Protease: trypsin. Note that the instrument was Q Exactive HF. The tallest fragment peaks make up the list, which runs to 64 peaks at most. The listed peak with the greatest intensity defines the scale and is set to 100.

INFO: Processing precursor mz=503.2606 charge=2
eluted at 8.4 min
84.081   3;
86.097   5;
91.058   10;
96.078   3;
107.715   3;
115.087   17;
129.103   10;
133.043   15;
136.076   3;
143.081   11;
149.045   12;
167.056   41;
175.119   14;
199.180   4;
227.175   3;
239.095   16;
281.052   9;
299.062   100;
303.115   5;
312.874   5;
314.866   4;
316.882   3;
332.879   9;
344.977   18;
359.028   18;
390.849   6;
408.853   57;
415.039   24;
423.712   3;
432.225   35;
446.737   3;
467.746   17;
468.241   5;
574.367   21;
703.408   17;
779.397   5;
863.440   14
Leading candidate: AAC(+57.02)EASLKR
Confidence in the match: 0.99
Modified residues: carbamidomethylation on C3
Chemical formula: C40H72N14O14S
Monoisotopic mass: 1004.5073 Da
Mass error: -0.7 ppm
Backbone bonds with an ion: 5 of 8
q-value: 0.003
Neutral mass: 1004.507 Da
Residues whose order the peaks leave open: A5-K8
Peaks accounted for:
* 84.081 = immonium K-NH3
* 86.097 = immonium L/I
* 115.087 = a2
* 133.043 = immonium C(cam)
* 143.081 = b2
* 175.119 = y1
* 303.115 = b3
* 423.712 = y7-NH3(2+)
* 432.225 = y7(2+)
* 467.746 = y8(2+)
* 574.367 = y5
* 703.408 = y6
* 863.440 = y7